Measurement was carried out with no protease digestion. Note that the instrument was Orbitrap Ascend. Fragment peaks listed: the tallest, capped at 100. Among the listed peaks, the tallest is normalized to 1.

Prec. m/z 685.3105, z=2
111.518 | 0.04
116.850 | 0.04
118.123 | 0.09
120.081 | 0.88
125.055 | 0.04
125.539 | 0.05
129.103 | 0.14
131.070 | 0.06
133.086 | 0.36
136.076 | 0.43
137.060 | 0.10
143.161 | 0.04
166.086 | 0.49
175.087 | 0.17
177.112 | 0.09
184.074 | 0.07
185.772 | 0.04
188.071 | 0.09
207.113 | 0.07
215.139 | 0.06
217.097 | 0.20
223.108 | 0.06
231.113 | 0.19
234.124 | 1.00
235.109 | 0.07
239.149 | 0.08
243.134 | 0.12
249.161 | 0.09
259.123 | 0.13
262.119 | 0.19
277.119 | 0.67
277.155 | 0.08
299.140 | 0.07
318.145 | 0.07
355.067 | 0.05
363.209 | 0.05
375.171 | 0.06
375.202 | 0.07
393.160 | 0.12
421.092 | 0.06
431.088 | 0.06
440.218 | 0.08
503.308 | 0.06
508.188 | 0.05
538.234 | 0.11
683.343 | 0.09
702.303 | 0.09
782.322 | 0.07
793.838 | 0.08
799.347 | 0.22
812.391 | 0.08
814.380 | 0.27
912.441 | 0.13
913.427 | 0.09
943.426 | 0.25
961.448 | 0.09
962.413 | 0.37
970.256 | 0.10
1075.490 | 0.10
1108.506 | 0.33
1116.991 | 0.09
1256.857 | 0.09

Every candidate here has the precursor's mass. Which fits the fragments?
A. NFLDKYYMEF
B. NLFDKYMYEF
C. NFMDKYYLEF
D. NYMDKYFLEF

C: NFMDKYYLEF. Matched b and y ions by option: 5 for A, 4 for B, 8 for C and 4 for D.

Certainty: 99%
Assignments: F immonium 120.08 | Y immonium 136.08 | y1 166.09 | internal LE-CO 215.14 | a2 234.12 | internal LE 243.13 | internal YL-CO 249.16 | b2 262.12 | y2-H2O 277.12 | internal YL 277.16 | internal MDK 375.17 | b3 393.16 | internal YYL 440.22 | b4 508.19 | internal MDKY 538.23 | b6-NH3 782.32 | b6 799.35 | b7 962.41 | b8 1075.49 | y8 1108.51